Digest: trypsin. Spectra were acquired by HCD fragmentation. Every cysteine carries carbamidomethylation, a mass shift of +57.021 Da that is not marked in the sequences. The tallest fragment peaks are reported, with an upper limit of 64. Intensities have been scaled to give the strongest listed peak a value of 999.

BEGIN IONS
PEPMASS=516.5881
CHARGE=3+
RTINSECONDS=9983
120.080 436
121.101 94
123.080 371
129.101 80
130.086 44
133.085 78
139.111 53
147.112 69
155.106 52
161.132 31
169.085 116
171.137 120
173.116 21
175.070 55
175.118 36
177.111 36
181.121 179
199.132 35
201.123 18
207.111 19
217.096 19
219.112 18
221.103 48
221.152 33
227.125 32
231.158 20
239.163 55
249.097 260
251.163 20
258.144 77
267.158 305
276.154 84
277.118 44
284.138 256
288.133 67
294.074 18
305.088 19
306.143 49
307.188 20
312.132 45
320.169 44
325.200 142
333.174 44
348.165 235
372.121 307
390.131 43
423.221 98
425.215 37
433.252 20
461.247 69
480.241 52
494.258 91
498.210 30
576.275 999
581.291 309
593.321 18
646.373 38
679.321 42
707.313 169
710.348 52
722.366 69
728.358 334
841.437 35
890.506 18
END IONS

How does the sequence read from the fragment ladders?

In neutral form, the 3+ precursor at m/z 516.5881 has a mass of 1546.742 Da.

y ladder as read from the C-terminus, with water plus a proton (19.018) as the base:
y1 147.112: +128.094 = K
y2 276.154: +129.042 = E
y3 423.221: +147.067 = F
y4 494.258: +71.037 = A
y5 581.291: +87.033 = S
y6 728.358: +147.067 = F
y7 841.437: +113.079 = L/I
Spacing between the final y ion and MH+: 706.31 = a gap (residues unknown)

b series, reading in from the N-terminus, initial value a proton (1.007):
b2 249.097: +248.090 = a gap (could be M(+15.99) + T, in either order)
b3 348.165: +99.068 = V
b4 461.247: +113.082 = L/I
b5 576.275: +115.028 = D
b6 707.313: +131.038 = M

Partial sequence: [248.090]VLDMLFSAFEK. L = Leu or Ile.

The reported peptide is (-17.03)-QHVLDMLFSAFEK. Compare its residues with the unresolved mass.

Gap 248.090 -> (-17.03)-QH (248.091)
The peptide's calculated mass is 1546.749 Da.

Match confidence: 0.99
Fragment matches: 120.080 [immonium F]; 129.101 [y1-H2O]; 130.086 [y1-NH3]; 147.112 [y1]; 219.112 [int AF]; 221.103 [a2]; 249.097 [b2]; 258.144 [y2-H2O]; 276.154 [y2]; 277.118 [int FE]; 288.133 [int FSA-H2O]; 306.143 [int FSA]; 320.169 [a3]; 348.165 [b3]; 423.221 [y3]; 433.252 [a4]; 461.247 [b4]; 494.258 [y4]; 576.275 [b5]; 581.291 [y5]; 679.321 [a6]; 707.313 [b6]; 710.348 [y6-H2O]; 728.358 [y6]; 841.437 [y7]